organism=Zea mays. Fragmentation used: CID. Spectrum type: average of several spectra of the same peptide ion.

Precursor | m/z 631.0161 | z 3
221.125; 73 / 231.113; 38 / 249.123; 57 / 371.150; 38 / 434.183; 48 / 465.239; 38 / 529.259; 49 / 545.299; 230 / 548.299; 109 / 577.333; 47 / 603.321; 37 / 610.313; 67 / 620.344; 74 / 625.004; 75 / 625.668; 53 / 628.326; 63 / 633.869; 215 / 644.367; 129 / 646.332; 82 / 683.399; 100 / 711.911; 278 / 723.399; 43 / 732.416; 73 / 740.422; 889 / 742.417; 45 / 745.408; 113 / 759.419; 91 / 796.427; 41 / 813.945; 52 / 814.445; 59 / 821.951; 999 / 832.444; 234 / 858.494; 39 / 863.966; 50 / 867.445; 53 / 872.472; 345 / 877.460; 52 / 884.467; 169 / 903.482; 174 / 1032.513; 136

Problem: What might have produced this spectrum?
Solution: FTYGGVILRPGFIHGTR
Conf.: confident, 99%
Other possibilities: -

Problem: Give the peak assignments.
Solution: 221.13 a2+, 231.11 b2-H2O+, 249.12 b2+, 548.30 y15+++, 577.33 y10++, 625.00 parent-H2O+++, 633.87 y11++, 646.33 b12-NH3++, 683.40 y12++, 711.91 y13++, 740.42 y14++, 821.95 y15++, 863.97 y16-NH3++, 867.45 y8-NH3+, 872.47 y16++, 884.47 y8+